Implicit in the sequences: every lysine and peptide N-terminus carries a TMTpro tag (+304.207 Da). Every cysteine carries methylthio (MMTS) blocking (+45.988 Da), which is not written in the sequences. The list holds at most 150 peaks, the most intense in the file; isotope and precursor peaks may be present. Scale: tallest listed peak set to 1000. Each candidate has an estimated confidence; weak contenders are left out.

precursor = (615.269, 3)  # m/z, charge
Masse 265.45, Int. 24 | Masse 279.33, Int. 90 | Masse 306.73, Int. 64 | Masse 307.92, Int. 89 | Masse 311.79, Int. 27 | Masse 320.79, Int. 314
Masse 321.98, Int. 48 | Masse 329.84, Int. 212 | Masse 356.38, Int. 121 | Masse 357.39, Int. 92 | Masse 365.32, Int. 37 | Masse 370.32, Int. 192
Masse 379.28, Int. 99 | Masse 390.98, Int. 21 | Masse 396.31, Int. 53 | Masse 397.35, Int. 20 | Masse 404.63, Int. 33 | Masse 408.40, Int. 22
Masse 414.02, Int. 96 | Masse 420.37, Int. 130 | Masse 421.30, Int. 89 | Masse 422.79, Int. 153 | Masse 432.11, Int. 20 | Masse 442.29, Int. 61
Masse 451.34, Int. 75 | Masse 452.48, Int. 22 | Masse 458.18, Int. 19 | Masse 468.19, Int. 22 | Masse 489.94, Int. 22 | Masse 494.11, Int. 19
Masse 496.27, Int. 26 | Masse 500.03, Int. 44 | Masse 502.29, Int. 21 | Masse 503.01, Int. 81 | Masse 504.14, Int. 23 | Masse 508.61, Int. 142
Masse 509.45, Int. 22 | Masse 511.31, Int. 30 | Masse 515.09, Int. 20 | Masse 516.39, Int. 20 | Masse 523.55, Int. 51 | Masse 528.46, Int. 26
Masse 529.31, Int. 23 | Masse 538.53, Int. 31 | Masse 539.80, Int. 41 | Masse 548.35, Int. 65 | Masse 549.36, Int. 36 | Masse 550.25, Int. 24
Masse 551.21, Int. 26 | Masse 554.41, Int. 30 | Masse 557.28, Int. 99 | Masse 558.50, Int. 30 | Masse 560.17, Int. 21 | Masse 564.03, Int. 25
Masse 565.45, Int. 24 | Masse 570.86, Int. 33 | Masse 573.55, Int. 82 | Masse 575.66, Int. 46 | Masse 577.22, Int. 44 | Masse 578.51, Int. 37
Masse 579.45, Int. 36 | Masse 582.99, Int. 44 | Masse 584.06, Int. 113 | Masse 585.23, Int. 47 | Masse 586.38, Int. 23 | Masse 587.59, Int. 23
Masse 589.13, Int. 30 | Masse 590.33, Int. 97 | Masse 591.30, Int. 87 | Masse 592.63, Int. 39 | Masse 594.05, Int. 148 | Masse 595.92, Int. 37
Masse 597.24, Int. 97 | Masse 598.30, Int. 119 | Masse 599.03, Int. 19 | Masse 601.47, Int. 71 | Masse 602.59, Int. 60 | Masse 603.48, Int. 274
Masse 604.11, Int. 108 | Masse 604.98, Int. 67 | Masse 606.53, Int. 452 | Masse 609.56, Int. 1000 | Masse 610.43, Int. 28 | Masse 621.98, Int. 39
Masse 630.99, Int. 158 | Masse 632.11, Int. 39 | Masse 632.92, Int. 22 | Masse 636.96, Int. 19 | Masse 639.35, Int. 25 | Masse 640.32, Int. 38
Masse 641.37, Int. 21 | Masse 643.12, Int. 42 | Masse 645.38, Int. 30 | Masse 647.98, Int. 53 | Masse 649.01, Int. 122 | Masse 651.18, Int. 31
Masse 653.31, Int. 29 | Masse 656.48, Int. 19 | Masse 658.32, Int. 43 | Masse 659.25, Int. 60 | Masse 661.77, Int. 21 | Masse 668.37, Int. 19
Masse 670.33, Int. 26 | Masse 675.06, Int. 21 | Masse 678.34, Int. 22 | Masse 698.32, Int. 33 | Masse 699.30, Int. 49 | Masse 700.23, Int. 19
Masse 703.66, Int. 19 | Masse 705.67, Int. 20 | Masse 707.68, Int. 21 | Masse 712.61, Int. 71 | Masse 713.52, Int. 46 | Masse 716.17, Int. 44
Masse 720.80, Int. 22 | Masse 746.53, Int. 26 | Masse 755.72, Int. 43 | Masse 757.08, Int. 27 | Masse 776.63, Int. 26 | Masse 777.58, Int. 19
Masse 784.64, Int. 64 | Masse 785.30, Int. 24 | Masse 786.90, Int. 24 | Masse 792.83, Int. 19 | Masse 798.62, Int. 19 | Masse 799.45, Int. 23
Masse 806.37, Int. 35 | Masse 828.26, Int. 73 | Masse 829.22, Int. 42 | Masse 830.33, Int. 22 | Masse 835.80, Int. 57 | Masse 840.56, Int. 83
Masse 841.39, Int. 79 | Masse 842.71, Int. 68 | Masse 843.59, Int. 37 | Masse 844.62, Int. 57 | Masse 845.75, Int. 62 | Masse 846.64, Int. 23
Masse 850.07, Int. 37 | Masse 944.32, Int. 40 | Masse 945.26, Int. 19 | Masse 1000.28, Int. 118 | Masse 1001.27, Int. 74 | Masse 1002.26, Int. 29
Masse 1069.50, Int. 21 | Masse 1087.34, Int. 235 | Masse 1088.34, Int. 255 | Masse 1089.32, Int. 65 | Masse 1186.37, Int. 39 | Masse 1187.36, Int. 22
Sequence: DHTVSGDEDYCPR, very strong
Modifications: only the fixed ones | Formula: C69[13C]7H115N19[15N]2O28S2 | Intensity explained: 35% | Cleavages seen: 7 of 12 | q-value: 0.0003 | Protein match: Tyrosine-protein kinase BAZ1B (BAZ1B, Q9UIG0) | Location: 943-955 | Species: Homo sapiens | Order not fixed by the main ion series: D1-H2, G6-D7, Y10-R13
Assigned peaks: 279.33 (b2++), 320.79 (b3-H2O++), 329.84 (b3++), 379.28 (b4++), 422.79 (b5++), 508.61 (b7++), 557.28 (b2), 573.55 (b8++), 584.06 (y4), 585.23 (y4 M+1), 594.05 (y10++), 609.56 (p-H2O+++), 630.99 (b9++), 658.32 (b3), 699.30 (y5), 700.23 (y5 M+1), 828.26 (y6), 829.22 (y6 M+1), 1000.28 (y8), 1001.27 (y8 M+1), 1087.34 (y9), 1186.37 (y10), 1187.36 (y10 M+1)

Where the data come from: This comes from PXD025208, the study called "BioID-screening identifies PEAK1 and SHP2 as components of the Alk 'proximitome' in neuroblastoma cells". Taxonomy: Homo sapiens. Sample conditions: strain: neuroblastoma cell line expressing inducible ALK-BirA*; material: cells; extract: streptavidin pull-down of biotinylated proteins. Digestion: trypsin. Acquisition details: instrument Orbitrap Fusion Lumos, fragmentation CID. Expect fragment mass errors of up to 0.5 m/z.